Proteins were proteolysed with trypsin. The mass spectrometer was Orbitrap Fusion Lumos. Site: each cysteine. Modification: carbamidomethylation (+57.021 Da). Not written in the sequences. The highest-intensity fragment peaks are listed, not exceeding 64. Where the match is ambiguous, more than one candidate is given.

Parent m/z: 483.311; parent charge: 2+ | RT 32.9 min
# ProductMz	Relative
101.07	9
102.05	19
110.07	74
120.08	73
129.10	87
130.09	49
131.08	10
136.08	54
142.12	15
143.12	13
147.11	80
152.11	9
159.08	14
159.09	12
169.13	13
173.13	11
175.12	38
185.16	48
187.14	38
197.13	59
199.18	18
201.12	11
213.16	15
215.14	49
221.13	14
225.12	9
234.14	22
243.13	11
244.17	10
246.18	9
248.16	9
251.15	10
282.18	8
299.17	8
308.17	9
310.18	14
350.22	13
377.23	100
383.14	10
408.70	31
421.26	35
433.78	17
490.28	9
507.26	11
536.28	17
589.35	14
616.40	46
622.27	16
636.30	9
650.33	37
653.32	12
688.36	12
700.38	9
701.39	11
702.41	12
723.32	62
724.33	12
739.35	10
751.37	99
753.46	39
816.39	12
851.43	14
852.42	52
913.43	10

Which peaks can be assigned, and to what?
147.11 y1, 246.18 y2, 616.40 y6, 753.46 y7, 377.23 y7++, 433.78 y8++, 213.16 b2, 350.22 b3, 129.10 y1-H2O, 130.09 y1-NH3, 215.14 y4-NH3++, 185.16 a2, 308.17 int. LHG, 421.26 int. LHGL, 110.07 imm. H

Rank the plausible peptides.
1) VLHGLLSVK - highly likely

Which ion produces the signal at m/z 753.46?
Identity of m/z 753.46: y7 - the last 7 residues (HGLLSVK), charge 1+.